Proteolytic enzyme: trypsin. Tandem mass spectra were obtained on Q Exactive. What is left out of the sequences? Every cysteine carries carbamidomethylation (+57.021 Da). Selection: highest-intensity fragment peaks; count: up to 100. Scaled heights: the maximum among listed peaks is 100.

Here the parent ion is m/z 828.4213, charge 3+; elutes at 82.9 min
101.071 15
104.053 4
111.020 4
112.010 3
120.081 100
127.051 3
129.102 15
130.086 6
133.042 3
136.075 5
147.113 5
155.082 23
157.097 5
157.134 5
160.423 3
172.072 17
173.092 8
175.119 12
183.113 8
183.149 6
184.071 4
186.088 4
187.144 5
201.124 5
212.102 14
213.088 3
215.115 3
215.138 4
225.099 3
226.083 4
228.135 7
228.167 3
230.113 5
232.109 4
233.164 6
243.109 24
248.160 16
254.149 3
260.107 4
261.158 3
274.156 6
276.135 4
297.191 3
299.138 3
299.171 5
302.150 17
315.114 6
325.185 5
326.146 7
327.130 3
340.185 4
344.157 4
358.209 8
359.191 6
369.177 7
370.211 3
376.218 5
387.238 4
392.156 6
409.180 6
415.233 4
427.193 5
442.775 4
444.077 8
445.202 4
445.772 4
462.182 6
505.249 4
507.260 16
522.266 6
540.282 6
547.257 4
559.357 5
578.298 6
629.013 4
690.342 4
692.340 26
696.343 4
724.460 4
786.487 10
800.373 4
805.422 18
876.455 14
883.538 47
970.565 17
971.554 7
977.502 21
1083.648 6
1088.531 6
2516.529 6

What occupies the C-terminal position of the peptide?
That is lysine (K).

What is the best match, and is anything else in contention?
NGATTIVCPGFLFQTAINAMQTK (0.99)

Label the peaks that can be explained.
ion	m/z
y1	147.113
y2	248.160
y3	376.218
y4	507.260
y5	578.298
y6	692.340
y7	805.422
y8	876.455
y9	977.502
b2	172.072
b3	243.109
b4	344.157
b5	445.202
y1-H2O	129.102
y1-NH3	130.086
y3-H2O	358.209
y3-NH3	359.191
y10-NH3	1088.531
b3-H2O	225.099
b3-NH3	226.083
b4-H2O	326.146
b4-NH3	327.130
b5-H2O	427.193
b6-H2O	540.282
a3	215.115
internal-PG	155.082
internal-AT	173.092
internal-NA	186.088
internal-TI-CO	187.144
internal-QT-H2O	212.102
internal-TI	215.138
internal-IN	228.135
internal-QT	230.113
internal-VC-CO	232.109
internal-FL-CO	233.164
internal-VC	260.107
internal-FL	261.158
internal-FQ	276.135
internal-AIN	299.171
internal-PGF	302.150
internal-CPG	315.114
internal-AINA	370.211
internal-PGFL	415.233
internal-CPGF	462.182
Q immonium	101.071
M immonium	104.053
F immonium	120.081
C(cam) immonium	133.042

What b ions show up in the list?
b2, b3, b4 and b5.

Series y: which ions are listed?
y1, y2, y3, y4, y5, y6, y7, y8 and y9.

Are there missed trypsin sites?
Missed sites: 0.